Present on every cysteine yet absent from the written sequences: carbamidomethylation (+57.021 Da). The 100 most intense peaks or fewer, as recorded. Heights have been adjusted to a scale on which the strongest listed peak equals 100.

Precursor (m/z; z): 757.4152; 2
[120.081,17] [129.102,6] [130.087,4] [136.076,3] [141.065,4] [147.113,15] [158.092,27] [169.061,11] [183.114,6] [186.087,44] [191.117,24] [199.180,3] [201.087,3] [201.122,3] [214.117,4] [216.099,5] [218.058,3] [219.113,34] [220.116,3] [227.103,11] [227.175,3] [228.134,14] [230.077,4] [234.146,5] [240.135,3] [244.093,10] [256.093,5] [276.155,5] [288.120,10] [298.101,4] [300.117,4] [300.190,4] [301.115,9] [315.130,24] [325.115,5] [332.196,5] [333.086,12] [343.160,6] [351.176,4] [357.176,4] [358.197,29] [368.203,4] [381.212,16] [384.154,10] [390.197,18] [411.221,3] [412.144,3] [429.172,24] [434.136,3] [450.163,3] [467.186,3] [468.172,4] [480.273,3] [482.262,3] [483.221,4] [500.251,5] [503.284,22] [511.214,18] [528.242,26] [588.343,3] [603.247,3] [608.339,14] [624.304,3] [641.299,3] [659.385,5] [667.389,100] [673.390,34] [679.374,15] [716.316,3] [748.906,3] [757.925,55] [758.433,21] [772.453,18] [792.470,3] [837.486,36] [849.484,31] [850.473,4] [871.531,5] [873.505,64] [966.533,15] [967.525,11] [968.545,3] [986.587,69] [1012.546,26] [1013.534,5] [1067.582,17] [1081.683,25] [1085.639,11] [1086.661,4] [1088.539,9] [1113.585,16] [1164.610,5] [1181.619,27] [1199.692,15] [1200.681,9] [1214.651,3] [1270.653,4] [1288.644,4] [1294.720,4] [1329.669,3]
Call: NAENVITVGILNEK [99%]
Chemical formula: C65H112N18O23
Monoisotopic mass: 1512.8148 Da
Intensity explained: 37%
Bonds covered: 11 of 13
Source protein: 5'-nucleotidase (NEMVEDRAFT_v1g243427, A7S7S9)
Neutral mass: 1512.816 Da
Matched peaks:
* 147.11 = y1
* 276.16 = y2
* 390.20 = y3
* 503.28 = y4
* 673.39 = y6
* 772.45 = y7
* 873.51 = y8
* 986.59 = y9
* 1085.64 = y10
* 1199.69 = y11
* 186.09 = b2
* 315.13 = b3
* 429.17 = b4
* 528.24 = b5
* 129.10 = y1-H2O
* 130.09 = y1-NH3
* 169.06 = b2-NH3
* 298.10 = b3-NH3
* 412.14 = b4-NH3
* 511.21 = b5-NH3
* 624.30 = b6-NH3
* 158.09 = a2
* 748.91 = prec-NH3++
* 343.16 = internal ENV
* 357.18 = internal LNE

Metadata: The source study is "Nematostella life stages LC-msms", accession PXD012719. In terms of species, the sample is from Nematostella vectensis. Protease: trypsin. The peptides were measured on Q Exactive. Fragment m/z values are singly charged equivalents where a charge could be assigned, and as recorded otherwise.